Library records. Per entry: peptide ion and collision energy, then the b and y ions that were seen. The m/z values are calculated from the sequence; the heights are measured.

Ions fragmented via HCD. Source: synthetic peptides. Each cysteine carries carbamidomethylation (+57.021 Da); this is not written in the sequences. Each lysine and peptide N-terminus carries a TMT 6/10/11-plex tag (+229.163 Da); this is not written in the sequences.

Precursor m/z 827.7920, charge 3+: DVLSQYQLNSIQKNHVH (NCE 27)
156.077	100	y(1)
255.145	38	y(2)
345.197	28	b(1)
392.204	15	y(3)
432.256	8	y(5)^2
444.266	27	b(2)
496.285	8	y(6)^2
506.247	18	y(4)
552.827	8	y(7)^2
557.350	45	b(3)
596.343	11	y(8)^2
644.382	38	b(4)
653.365	18	y(9)^2
709.907	13	y(10)^2
772.440	94	b(5)
863.505	20	y(5)
935.504	38	b(6)
963.013	8	y(14)^2
988.565	28	b(13)^2
991.563	25	y(6)
1019.555	7	y(15)^2
1045.586	41	b(14)^2
1063.562	45	b(7)
1069.089	13	y(16)^2
1104.648	10	y(7)
1114.115	39	b(15)^2
1163.650	45	b(16)^2
1176.646	18	b(8)
1191.680	14	y(8)
1290.689	11	b(9)
1305.723	15	y(9)
1377.721	7	b(10)
1418.807	8	y(10)

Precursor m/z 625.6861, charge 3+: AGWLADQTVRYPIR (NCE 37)
175.119	94	y(1)
288.203	2	y(2)
301.207	14	b(1)
352.714	1	y(5)^2
358.229	15	b(2)
385.256	19	y(3)
402.248	4	y(6)^2
452.772	2	y(7)^2
516.801	100	y(8)^2
544.308	50	b(3)
548.319	19	y(4)
609.833	3	y(10)^2
657.392	34	b(4)
664.370	13	b(10)^2
666.375	4	y(11)^2
728.429	14	b(5)
745.901	8	b(11)^2
759.415	2	y(12)^2
787.926	6	y(13)^2
794.428	7	b(12)^2
843.456	39	b(6)
850.970	11	b(13)^2
971.515	3	b(7)
1032.595	2	y(8)
1072.562	1	b(8)

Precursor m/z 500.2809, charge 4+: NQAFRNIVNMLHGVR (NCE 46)
175.119	98	y(1)
234.638	35	y(4)^2
274.187	8	y(2)
331.209	72	y(3)
344.213	13	b(1)
423.743	34	b(5)^2
468.268	76	y(4)
472.272	19	b(2)
480.764	83	b(6)^2
537.306	62	b(7)^2
543.309	23	b(3)
581.352	23	y(5)
586.841	39	b(8)^2
643.862	100	b(9)^2
690.377	12	b(4)
709.382	9	b(10)^2
712.392	5	y(6)
826.435	6	y(7)

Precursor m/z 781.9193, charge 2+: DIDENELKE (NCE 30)
345.197	31	b(1)
458.281	20	b(2)
505.318	11	y(2)
573.308	62	b(3)
618.402	23	y(3)
702.351	20	b(4)
708.393	100	b(8)^2
747.445	7	y(4)
816.394	9	b(5)
861.488	11	y(5)
945.436	12	b(6)
990.531	36	y(6)
1058.520	7	b(7)
1105.557	10	y(7)
1218.641	7	y(8)

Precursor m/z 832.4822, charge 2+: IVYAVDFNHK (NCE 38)
343.254	100	b(1)
376.276	63	y(1)
442.323	70	b(2)
445.240	1	y(5)^2
513.335	43	y(2)
605.386	44	b(3)
611.825	2	y(8)^2
627.378	17	y(3)
661.359	2	y(9)^2
676.423	38	b(4)
774.446	34	y(4)
775.492	18	b(5)
889.473	20	y(5)
890.518	38	b(6)
988.541	12	y(6)
1037.587	7	b(7)
1059.578	13	y(7)
1151.630	10	b(8)
1222.642	14	y(8)
1288.689	3	b(9)
1321.710	12	y(9)

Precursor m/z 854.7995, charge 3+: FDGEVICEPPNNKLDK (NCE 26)
376.276	25	y(1)
492.266	25	b(2)
692.422	100	y(8)^2
777.398	12	b(5)
1036.067	12	y(14)^2
1036.548	12	b(14)^2
1094.061	25	b(15)^2
1179.555	25	b(8)

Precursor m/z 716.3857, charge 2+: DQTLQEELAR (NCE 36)
175.119	100	y(1)
246.156	8	y(2)
345.197	41	b(1)
359.240	20	y(3)
473.256	12	b(2)
488.283	29	y(4)
574.303	36	b(3)
617.325	11	y(5)
687.387	46	b(4)
745.384	15	y(6)
815.446	55	b(5)
858.468	24	y(7)
944.489	42	b(6)
959.516	23	y(8)
1073.531	80	b(7)
1087.574	64	y(9)
1186.615	18	b(8)
1257.652	33	b(9)

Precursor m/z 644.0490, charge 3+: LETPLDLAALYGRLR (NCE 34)
175.119	29	y(1)
251.166	1	y(4)^2
288.203	4	y(2)
332.698	5	y(5)^2
343.254	10	b(1)
389.240	7	y(6)^2
424.759	9	y(7)^2
444.304	2	y(3)
460.277	8	y(8)^2
472.297	13	b(2)
501.326	9	y(4)
516.819	100	y(9)^2
573.345	33	b(3)
664.389	14	y(5)
679.401	9	y(12)^2
729.925	11	y(13)^2
777.473	6	y(6)
783.481	4	b(5)
794.446	9	y(14)^2
821.972	10	b(13)^2
848.510	7	y(7)
878.514	10	b(14)^2
898.508	42	b(6)
919.547	4	y(8)
1011.592	3	b(7)
1032.631	2	y(9)
1082.630	2	b(8)
1153.667	3	b(9)

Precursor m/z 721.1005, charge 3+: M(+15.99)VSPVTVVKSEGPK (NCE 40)
376.276	30	y(1)
377.206	30	b(1)
473.328	50	y(2)
476.274	11	b(2)
530.350	100	y(3)
552.345	25	y(6)^2
563.306	17	b(3)
601.879	29	y(7)^2
651.413	25	y(8)^2
659.393	30	y(4)
701.937	24	y(9)^2
708.438	3	b(9)^2
746.425	81	y(5)
751.471	7	y(10)^2
759.427	6	b(5)
799.998	75	y(11)^2
816.476	3	b(11)^2
843.514	30	y(12)^2
860.475	6	b(6)
893.048	19	y(13)^2
959.543	4	b(7)
1103.682	33	y(6)
1202.751	24	y(7)
1301.819	9	y(8)
1402.867	12	y(9)
1501.935	4	y(10)
1598.988	7	y(11)
1686.020	2	y(12)
1786.018	8	b(13)

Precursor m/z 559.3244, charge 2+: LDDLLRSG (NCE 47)
163.071	4	y(2)
319.172	6	y(3)
343.254	7	b(1)
432.257	3	y(4)
458.281	15	b(2)
545.341	28	y(5)
573.308	100	b(3)
660.367	18	y(6)
686.392	26	b(4)
775.394	6	y(7)
799.476	4	b(5)

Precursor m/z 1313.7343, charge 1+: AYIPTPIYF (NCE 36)
301.207	40	b(1)
329.150	6	y(2)
464.271	100	b(2)
539.286	4	y(4)
577.355	40	b(3)
674.407	2	b(4)
775.455	5	b(5)

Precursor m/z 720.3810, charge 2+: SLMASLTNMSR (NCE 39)
175.119	77	y(1)
262.151	18	y(2)
317.202	100	b(1)
393.191	12	y(3)
430.286	72	b(2)
507.234	12	y(4)
561.327	60	b(3)
608.282	14	y(5)
632.364	55	b(4)
719.396	74	b(5)
808.398	22	y(7)
832.480	24	b(6)
879.435	32	y(8)
933.528	20	b(7)
1010.476	31	y(9)
1047.571	16	b(8)
1123.560	21	y(10)
1178.611	4	b(9)

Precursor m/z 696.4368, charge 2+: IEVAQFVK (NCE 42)
343.254	42	b(1)
376.276	62	y(1)
472.297	100	b(2)
475.344	27	y(2)
571.365	39	b(3)
622.413	23	y(3)
642.402	33	b(4)
750.471	11	y(4)
770.461	35	b(5)
821.508	15	y(5)
917.529	12	b(6)
920.577	6	y(6)
1016.598	4	b(7)
1049.619	8	y(7)

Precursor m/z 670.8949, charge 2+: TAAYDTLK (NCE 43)
331.218	96	b(1)
376.276	100	y(1)
402.255	89	b(2)
473.292	73	b(3)
489.360	28	y(2)
590.407	53	y(3)
636.355	18	b(4)
705.434	17	y(4)
751.382	63	b(5)
852.430	16	b(6)
868.498	10	y(5)
939.535	7	y(6)
965.514	6	b(7)
1010.572	7	y(7)